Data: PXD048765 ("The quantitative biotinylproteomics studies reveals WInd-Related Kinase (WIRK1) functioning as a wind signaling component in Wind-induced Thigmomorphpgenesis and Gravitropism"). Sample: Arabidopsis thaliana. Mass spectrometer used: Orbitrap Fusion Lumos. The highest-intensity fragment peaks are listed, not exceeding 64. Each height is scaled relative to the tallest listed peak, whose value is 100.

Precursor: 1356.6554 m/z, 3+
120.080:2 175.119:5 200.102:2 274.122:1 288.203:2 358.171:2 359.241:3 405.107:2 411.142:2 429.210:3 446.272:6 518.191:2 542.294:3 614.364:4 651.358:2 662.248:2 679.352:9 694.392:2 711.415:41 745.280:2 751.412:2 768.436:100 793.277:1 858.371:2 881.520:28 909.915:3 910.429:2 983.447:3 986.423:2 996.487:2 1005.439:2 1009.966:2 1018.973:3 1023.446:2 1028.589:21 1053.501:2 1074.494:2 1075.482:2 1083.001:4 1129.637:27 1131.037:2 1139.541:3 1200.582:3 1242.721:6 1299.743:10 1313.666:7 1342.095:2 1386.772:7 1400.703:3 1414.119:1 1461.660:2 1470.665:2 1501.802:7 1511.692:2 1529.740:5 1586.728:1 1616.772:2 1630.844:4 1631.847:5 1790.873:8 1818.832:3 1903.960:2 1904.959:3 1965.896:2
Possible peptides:
1. TGAQAIHPGYGFLSESSDFAQLC[Carbamidomethyl]EDSGLTFIGPPASAIR (99%)
Mods: carbamidomethylation on C23 | Theoretical neutral mass: 4066.9371 Da | Intensity explained: 93% | Bond coverage: 30 of 38 | Protein: Methylcrotonoyl-CoA carboxylase subunit alpha, mitochondrial (MCCA, Q42523) | Residues: 109-147 | Protein's organism: Arabidopsis thaliana | Neutral mass: 4066.944 Da
Peak annotations: 175.12 is y(1), 288.20 is y(2), 359.24 is y(3), 446.27 is y(4), 614.36 is y(6), 711.42 is y(7), 768.44 is y(8), 881.52 is y(9), 1028.59 is y(10), 1129.64 is y(11), 1242.72 is y(12), 1299.74 is y(13), 1386.77 is y(14), 1501.80 is y(15), 751.41 is y(15) 2+, 1630.84 is y(16), 1790.87 is y(17), 1903.96 is y(18), 358.17 is b(4), 429.21 is b(5), 542.29 is b(6), 679.35 is b(7), 996.49 is b(10), 1200.58 is b(12), 1313.67 is b(13), 1400.70 is b(14), 1529.74 is b(15), 1616.77 is b(16), 1818.83 is b(18), 909.92 is b(18) 2+, 1965.90 is b(19), 983.45 is b(19) 2+, 1018.97 is b(20) 2+, 1083.00 is b(21) 2+, 1139.54 is b(22) 2+, 694.39 is y(7)-NH3, 1009.97 is b(20)-H2O 2+, 1074.49 is b(21)-NH3 2+, 1131.04 is b(22)-NH3 2+, 1461.66 is b(28)-NH3 2+, 651.36 is a(7), 200.10 is internal AQ, 274.12 is internal LC[Carbamidomethyl], 405.11 is internal C[Carbamidomethyl]ED, 518.19 is internal LC[Carbamidomethyl]ED, 120.08 is imm(F), 910.43 is b(18) 2+ 13C, 1631.85 is y(16) 13C, 1904.96 is y(18) 13C